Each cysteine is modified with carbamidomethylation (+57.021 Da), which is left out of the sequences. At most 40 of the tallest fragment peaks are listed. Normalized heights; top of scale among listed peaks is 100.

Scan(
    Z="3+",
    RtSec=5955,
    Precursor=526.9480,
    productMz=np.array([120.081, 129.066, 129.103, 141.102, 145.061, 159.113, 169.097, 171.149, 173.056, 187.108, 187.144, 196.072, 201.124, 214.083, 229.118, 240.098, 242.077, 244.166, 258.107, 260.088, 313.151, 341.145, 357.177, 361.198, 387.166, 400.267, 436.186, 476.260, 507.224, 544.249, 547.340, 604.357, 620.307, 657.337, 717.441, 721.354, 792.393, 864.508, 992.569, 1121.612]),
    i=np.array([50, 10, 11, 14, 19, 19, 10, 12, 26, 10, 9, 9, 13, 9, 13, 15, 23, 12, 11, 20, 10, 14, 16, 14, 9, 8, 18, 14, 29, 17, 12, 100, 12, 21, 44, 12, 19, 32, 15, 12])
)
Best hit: DGSVVEQFIGFRPK, probability 99%
Theoretical neutral mass: 1577.8202 Da
Precursor error: +1.3 ppm
Intensity explained: 70%
Backbone bonds with an ion: 10 of 13
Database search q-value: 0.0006
Neutral mass: 1577.822 Da
Order not shown by the fragments: D1-G2, P13-K14
Labelled peaks:
- Imm-F, 120.081
- y1-H2O+, 129.103
- a2+, 145.061
- int SV-CO, 159.113
- int SV-H2O, 169.097
- b2+, 173.056
- int SV, 187.108
- int VE-CO, 201.124
- int VE, 229.118
- int EQ-H2O, 240.098
- b3-H2O+, 242.077
- y2+, 244.166
- int EQ, 258.107
- b3+, 260.088
- b4-H2O+, 341.145
- int VEQ, 357.177
- int GFR, 361.198
- y3+, 400.267
- y4+, 547.340
- y5+, 604.357
- y6+, 717.441
- y7+, 864.508
- y8+, 992.569
- y9+, 1121.612

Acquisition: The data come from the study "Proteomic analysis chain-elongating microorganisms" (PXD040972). Cell pellets lysed by bead beating in TEAB/NaDOC/B-PER, TCA precipitation, reduction, alkylation, trypsin digestion, HLB SPE; nanoLC C18 (EASY-nLC 1200) with Q Exactive Plus Orbitrap, DDA top 10, label-free quantification. Recorded for this sample: organism: Clostridium kluyveri-dominated enrichment culture; material: cell pellet; medium: mineral medium. Protease: trypsin. Fragmented using HCD.